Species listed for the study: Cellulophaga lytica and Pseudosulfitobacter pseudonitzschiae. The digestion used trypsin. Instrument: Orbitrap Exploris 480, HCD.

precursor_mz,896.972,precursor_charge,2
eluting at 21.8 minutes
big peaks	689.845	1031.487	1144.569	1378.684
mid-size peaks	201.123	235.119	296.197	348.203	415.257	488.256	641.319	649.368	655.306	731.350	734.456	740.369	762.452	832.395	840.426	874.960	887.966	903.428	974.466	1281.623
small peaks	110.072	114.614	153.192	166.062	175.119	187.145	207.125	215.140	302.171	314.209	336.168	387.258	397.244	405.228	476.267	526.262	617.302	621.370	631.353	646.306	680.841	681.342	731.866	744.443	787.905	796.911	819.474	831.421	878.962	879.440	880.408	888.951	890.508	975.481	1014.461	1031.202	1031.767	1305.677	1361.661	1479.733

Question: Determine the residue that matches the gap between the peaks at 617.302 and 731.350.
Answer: The distance between the peaks is 114.048, which fits the residue mass of asparagine (N), 114.043.

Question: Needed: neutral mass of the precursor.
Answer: A neutral mass of 1791.929 Da follows from (m/z − 1.00728) × 2.

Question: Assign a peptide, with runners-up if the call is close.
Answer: ISLTPHIGAATNEAQNR
Confidence in the match: 0.99

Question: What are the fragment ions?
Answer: 110.07 Imm-H, 175.12 y1+, 187.15 internal-LT-CO, 201.12 b2+, 207.13 internal-PH-CO, 215.14 internal-LT, 235.12 internal-PH, 296.20 b3-H2O+, 302.17 internal-SLT, 314.21 b3+, 336.17 internal-TPH, 348.20 internal-PHI, 387.26 a4+, 397.24 b4-H2O+, 405.23 internal-PHIG, 415.26 b4+, 488.26 y4+, 617.30 y5+, 621.37 a6+, 631.35 b6-H2O+, 641.32 y12++, 649.37 b6+, 680.84 y13-H2O++, 681.34 y13-H2O++ isotope, 689.85 y13++, 731.35 y6+, 734.46 a7+, 740.37 y14++, 744.44 b7-H2O+, 762.45 b7+, 787.91 y15-H2O++, 796.91 y15++, 819.47 b8+, 831.42 y16-H2O++, 832.40 y7+, 840.43 y16++, 887.97 precursor-H2O++, 890.51 b9+, 903.43 y8+, 974.47 y9+, 1014.46 y10-NH3+, 1031.49 y10+, 1144.57 y11+, 1281.62 y12+, 1305.68 b13+, 1361.66 y13-NH3+, 1378.68 y13+, 1479.73 y14+